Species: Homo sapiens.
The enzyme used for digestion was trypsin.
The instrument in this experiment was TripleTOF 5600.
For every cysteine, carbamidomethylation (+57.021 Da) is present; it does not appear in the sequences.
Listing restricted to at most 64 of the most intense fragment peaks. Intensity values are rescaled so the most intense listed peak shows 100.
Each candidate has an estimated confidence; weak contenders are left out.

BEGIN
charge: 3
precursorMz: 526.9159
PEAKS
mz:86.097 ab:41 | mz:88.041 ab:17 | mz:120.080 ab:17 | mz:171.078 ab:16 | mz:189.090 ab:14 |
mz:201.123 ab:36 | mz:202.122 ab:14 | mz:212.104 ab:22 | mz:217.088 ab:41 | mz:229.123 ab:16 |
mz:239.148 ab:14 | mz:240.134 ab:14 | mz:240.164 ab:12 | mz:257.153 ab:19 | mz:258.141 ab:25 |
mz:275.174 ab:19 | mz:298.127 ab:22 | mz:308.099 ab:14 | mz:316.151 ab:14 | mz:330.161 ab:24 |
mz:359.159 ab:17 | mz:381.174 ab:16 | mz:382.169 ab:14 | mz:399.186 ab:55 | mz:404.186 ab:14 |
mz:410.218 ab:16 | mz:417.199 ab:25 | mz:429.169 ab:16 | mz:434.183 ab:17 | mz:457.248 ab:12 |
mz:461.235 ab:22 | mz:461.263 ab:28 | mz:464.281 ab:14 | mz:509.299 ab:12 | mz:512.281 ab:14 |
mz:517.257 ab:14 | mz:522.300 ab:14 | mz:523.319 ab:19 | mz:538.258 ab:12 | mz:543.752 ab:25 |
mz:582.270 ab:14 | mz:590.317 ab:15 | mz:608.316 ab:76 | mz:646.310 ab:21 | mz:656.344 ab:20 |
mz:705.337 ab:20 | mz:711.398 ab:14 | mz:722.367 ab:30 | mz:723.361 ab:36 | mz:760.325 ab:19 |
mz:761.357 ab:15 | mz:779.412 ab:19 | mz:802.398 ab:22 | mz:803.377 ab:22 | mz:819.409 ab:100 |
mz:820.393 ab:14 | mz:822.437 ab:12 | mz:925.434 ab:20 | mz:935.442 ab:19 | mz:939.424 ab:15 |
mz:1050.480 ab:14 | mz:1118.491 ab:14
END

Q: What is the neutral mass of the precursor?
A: The calculation (m/z − 1.00728) × 3 returns 1577.726 Da.

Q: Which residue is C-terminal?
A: The residue is lysine (K).

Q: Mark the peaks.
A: 275.174 = y2 +QK | 608.316 = y4 +FW | 722.367 = y5 +N | 819.409 = y6 +P | 410.218 = y6++ | 330.161 = b3 +TDI | 417.199 = b4 +S | 760.325 = b7 +LDD | 1118.491 = b10 +PNF | 258.141 = y2-NH3 | 705.337 = y5-NH3 | 802.398 = y6-NH3 | 399.186 = b4-H2O | 512.281 = b5-H2O | 189.090 = a2 | 316.151 = int. DIS | 86.097 = immonium L/I | 120.080 = immonium F

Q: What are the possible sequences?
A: TDISLDDPNFWQK, probability 0.99

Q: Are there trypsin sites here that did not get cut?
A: Missed sites: 0.

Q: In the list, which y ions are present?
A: y2, y4, y5 and y6.

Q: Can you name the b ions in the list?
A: b3, b4, b7 and b10.